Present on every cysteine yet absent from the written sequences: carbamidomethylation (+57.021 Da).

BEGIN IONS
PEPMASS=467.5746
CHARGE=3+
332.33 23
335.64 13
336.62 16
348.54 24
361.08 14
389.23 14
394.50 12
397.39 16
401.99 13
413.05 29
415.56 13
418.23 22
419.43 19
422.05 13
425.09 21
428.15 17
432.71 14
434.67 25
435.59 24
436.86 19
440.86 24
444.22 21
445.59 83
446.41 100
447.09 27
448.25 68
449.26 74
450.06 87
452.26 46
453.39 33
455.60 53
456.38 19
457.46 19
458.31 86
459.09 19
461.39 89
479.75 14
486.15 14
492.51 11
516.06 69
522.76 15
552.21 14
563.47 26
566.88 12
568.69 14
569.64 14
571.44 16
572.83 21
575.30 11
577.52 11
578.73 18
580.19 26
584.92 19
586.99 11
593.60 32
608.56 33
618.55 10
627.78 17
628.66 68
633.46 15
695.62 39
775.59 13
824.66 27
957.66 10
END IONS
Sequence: M(+15.99)KETAESYLGKK
How sure: 0.99
Also possible: none in contention
Modified residues: oxidation on M1 | Precursor mass error: +0.2 ppm | Matched intensity: 20% | Observed mass: 1399.702 Da | Order not fixed by the main ion series: M1-K2, E3-T4, G10-K12
Interpreted peaks: 332.33 y3+, 445.59 y4+, 608.56 y5+, 695.62 y6+, 348.54 y6++, 824.66 y7+, 448.25 y8++, 563.47 y10++, 577.52 b5+, 397.39 b7++, 627.78 y11++ or b11++

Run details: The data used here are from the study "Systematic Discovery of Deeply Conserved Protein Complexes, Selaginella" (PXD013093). Sample from Selaginella moellendorffii. Experimental condition: run type: fraction series; material: green tissue; extract: native protein extract, size exclusion chromatography; fraction: SEC fraction 30. The enzyme used for digestion was trypsin. Recorded on Orbitrap Fusion Lumos. Fragments were measured at unit resolution, so match them within 0.5 m/z.